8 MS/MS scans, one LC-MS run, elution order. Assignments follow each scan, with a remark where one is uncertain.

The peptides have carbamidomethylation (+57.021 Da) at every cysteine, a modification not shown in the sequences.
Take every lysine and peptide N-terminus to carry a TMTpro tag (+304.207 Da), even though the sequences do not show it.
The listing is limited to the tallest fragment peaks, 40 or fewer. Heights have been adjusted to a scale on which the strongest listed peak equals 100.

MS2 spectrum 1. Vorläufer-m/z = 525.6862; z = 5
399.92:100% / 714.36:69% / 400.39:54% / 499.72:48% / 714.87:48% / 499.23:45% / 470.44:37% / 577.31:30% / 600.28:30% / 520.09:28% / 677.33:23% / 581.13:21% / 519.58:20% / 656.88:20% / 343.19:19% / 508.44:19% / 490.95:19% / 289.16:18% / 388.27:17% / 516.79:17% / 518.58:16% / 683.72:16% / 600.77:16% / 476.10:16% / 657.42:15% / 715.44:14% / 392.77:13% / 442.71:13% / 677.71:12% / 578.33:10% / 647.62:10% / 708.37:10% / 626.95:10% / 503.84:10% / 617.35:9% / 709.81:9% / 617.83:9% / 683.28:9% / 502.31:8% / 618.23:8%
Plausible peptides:
1) SQGGLHAEDIDTSKPHPAR (very likely)
Assignments:
m/z 343.19: y3
m/z 442.71: b6^2+
m/z 600.28: b9^2+
m/z 714.36: b11^2+
m/z 502.31: b2-H2O
m/z 617.35: b4-NH3
m/z 577.31: y5 or b3
m/z 656.88: y9^2+ or b10^2+

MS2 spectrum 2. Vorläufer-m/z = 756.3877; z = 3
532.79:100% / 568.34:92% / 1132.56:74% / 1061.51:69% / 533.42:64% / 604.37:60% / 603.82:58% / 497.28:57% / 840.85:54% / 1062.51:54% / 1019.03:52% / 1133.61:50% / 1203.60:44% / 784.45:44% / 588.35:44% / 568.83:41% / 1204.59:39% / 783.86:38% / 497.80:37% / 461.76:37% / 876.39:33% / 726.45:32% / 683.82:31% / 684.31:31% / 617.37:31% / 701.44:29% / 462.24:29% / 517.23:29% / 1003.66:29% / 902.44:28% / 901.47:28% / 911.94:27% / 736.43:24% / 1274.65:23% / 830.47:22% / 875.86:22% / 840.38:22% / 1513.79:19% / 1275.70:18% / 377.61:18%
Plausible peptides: unknown

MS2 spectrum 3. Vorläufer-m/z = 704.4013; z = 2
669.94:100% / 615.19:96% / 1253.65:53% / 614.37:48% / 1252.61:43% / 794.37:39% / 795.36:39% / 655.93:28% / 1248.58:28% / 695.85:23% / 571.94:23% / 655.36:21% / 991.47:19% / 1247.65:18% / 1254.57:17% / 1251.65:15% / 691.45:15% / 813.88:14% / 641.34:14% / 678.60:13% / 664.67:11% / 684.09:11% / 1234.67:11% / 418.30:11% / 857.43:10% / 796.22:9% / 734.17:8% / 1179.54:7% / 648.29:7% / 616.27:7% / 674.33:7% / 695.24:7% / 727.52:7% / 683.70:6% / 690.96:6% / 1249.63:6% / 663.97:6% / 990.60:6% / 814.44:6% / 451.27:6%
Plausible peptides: unassigned

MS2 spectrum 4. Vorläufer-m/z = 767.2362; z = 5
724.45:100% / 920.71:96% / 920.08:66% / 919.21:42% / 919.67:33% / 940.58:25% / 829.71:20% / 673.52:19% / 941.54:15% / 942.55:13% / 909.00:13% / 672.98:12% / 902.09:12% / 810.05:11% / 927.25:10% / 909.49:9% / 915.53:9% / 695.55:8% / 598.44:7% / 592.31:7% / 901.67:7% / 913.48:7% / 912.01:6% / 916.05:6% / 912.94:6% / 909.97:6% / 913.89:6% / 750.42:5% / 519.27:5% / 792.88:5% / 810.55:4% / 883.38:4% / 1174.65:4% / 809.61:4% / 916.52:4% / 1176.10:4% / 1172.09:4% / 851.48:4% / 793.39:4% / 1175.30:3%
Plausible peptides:
1) VDAWSGYKGEDKPKNGGIDFK (toss-up)
Assignments:
m/z 598.44: y2
m/z 883.38: y5
m/z 940.58: y6
m/z 672.98: y10^3+
m/z 519.27: b2
m/z 920.71: b6
m/z 851.48: b10^2+
m/z 909.00: b11^2+
m/z 927.25: b14^3+
m/z 695.55: y3-H2O
m/z 941.54: y6 isotope

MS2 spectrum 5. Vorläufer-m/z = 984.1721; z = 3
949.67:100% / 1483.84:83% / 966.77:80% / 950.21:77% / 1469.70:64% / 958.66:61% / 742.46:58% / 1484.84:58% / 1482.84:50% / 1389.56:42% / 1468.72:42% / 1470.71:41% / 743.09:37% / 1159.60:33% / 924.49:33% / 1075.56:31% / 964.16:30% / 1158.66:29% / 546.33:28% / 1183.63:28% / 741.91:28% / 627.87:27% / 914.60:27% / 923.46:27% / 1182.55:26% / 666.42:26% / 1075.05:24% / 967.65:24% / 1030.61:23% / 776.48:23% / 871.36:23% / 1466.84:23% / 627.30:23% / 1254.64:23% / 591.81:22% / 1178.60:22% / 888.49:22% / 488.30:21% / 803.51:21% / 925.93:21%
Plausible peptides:
1) AGEVDFCVASQPLNGANLDSIELAR (very likely)
Assignments:
m/z 488.30: y4
m/z 803.51: y7
m/z 1030.61: y9
m/z 1158.66: y11
m/z 1482.84: y14
m/z 741.91: y14^2+
m/z 776.48: b5
m/z 923.46: b6
m/z 1182.55: b8
m/z 591.81: b8^2+
m/z 627.30: b9^2+
m/z 1468.72: b11
m/z 1254.64: y12-H2O

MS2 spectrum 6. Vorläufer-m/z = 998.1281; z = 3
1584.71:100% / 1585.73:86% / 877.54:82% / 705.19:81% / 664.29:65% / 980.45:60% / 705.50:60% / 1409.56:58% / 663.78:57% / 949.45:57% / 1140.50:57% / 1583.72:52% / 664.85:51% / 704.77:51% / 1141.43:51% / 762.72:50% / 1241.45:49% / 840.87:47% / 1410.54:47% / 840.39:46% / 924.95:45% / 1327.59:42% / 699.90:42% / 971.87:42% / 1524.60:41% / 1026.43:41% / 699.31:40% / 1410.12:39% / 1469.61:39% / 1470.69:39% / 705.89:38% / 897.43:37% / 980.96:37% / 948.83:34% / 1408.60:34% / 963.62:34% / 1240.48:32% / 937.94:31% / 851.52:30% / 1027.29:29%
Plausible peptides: unknown

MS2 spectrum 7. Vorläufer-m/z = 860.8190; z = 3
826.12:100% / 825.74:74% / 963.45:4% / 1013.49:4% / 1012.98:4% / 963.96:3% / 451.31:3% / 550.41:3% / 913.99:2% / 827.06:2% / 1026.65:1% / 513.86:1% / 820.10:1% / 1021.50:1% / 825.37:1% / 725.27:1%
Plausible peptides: no reliable match

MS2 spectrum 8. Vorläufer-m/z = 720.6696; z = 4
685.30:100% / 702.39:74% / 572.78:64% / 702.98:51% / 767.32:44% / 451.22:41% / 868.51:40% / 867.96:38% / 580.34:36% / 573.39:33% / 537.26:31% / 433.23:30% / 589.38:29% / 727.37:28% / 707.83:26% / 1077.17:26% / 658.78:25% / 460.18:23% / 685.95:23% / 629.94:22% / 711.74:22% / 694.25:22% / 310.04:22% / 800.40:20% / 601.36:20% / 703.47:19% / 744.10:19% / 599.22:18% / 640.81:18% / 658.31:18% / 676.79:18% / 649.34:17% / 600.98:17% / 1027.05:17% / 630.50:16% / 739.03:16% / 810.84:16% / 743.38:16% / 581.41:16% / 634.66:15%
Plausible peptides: no confident match

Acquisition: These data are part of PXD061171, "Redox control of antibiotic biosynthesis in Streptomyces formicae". Sample: Streptomyces formicae. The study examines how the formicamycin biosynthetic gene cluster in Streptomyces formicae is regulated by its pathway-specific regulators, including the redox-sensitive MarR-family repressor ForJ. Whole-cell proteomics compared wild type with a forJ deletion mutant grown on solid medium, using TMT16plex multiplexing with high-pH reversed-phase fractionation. Sample conditions: material: whole-cell biomass; medium: SFM agar; time: 5 days growth. Protein cleavage by trypsin. Data were collected with CID fragmentation on Orbitrap Eclipse. Low-resolution MS/MS; allow 0.5 m/z on fragment masses.